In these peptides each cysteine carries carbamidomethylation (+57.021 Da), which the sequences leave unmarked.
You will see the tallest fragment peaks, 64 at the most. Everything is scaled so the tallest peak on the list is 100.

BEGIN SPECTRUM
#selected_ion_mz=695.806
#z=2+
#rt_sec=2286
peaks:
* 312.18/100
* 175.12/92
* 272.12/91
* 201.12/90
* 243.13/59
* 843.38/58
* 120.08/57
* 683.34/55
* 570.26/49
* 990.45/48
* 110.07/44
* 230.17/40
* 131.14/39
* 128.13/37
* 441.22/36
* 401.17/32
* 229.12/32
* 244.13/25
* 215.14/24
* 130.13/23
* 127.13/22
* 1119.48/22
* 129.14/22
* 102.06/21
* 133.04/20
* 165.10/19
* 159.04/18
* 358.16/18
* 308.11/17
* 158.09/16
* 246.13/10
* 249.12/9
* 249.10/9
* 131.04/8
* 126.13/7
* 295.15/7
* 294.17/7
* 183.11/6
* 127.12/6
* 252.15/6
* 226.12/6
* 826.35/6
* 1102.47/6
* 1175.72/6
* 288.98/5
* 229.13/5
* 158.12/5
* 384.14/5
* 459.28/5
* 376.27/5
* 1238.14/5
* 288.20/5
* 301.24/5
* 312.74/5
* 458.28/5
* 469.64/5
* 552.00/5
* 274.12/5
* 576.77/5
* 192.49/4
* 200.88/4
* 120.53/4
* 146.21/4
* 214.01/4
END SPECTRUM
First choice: (+43.01)-DLEFCLEEHR
Certainty: 0.99
Modifications: carbamylation on the N-terminus; Elemental formula: C58H87N17O21S; Monoisotopic mass: 1389.5983 Da; Explained intensity: 65%; Protein match: Liprin-beta-1 (PPFIBP1, Q86W92); Residues: 136-145; Protein's organism: Homo sapiens; Neutral mass: 1389.597 Da
Ions assigned: 102.06 immonium E, 110.07 immonium H, 120.08 immonium F, 131.04 a(1), 133.04 immonium C(cam), 158.09 y(1)-NH3, 159.04 b(1), 175.12 y(1), 215.14 internal LE-CO, 243.13 internal LE, 244.13 a(2), 246.13 internal CL-CO, 272.12 b(2), 274.12 internal CL, 294.17 y(2)-H2O, 295.15 y(2)-NH3, 308.11 internal FC, 312.18 y(2), 401.17 b(3), 441.22 y(3), 570.26 y(4), 683.34 y(5), 826.35 y(6)-NH3, 843.38 y(6), 990.45 y(7), 1119.48 y(8)

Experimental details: The sample was sourced from Homo sapiens. The sample: strain: U1810; material: lung cancer cell line cells; time: 32 h after transfection; method: TMT-10plex, HiRIEF, Q Exactive. Peptides were generated by digestion with trypsin. Peptides were fragmented with HCD.